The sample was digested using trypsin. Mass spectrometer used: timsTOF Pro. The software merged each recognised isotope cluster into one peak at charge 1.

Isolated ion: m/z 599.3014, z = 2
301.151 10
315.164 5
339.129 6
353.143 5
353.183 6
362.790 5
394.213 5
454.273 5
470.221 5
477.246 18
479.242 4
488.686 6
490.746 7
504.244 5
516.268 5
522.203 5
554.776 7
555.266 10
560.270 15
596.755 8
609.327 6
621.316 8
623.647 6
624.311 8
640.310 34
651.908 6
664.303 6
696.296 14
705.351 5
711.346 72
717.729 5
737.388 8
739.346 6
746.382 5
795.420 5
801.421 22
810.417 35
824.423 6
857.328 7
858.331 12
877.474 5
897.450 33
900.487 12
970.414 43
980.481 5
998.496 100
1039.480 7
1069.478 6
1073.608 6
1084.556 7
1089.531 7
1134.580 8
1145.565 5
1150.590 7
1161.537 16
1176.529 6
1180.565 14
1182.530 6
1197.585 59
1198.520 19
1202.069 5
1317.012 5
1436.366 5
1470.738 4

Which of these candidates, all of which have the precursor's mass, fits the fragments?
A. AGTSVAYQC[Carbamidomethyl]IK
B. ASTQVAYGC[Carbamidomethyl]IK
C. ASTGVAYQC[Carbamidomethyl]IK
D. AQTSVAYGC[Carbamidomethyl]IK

Best fit: D
Matching b and y ions: 1 for A, 4 for B, 1 for C and 7 for D.

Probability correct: 0.99
Annotation: b3 = 301.151 | b5-NH3 = 470.221 | y4 = 477.246 | y9-H2O^2 = 490.746 | y10-H2O^2 = 554.776 | y10-NH3^2 = 555.266 | y5 = 640.310 | y6 = 711.346 | y7 = 810.417 | y8 = 897.450 | y9-H2O = 980.481 | y9 = 998.496 | prec = 1197.585